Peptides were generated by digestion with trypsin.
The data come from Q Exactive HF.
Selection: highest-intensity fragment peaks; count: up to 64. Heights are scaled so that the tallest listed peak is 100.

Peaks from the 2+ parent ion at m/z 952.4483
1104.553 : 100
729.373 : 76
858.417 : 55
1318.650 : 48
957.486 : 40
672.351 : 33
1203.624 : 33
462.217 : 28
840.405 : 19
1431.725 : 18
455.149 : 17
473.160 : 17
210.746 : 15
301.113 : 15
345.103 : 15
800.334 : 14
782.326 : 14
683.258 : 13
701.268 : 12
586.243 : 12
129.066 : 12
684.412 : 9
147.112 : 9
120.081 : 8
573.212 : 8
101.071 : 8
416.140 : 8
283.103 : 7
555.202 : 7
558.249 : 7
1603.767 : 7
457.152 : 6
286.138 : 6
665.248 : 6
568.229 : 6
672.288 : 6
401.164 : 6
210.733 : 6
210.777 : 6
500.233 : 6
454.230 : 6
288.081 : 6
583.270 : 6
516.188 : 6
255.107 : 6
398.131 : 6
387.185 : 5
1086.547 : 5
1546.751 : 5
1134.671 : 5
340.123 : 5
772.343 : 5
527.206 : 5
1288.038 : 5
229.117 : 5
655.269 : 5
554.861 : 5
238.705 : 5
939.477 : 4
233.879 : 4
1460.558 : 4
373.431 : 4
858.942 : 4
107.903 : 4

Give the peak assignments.
a2 101.07
Imm-F 120.08
b2 129.07
y1 147.11
int. DL 229.12
b4-H2O 283.10
int. GDL 286.14
int. DGD 288.08
b4 301.11
b5-H2O 340.12
int. GDGD 345.10
y3-H2O 387.19
int. DGDL 401.16
b6-H2O 455.15
y4 462.22
b6 473.16
a7 558.25
b7-H2O 568.23
b7 586.24
y6 672.35
b8-H2O 683.26
b8 701.27
y7 729.37
a9 772.34
b9-H2O 782.33
b9 800.33
y8-H2O 840.41
y8 858.42
y9-H2O 939.48
y9 957.49
y10-H2O 1086.55
y10 1104.55
y11 1203.62
y12 1318.65
y13 1431.73
y14 1546.75
y15 1603.77

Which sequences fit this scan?
GAGDGDLDVFVEGPLGEEK
Estimated confidence: 99%

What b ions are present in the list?
b2, b4, b6, b7, b8 and b9.

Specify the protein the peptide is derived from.
Filamin-A-like (LOC116305872, A0A6P8IWE9, Actinia tenebrosa), residues 493 to 511.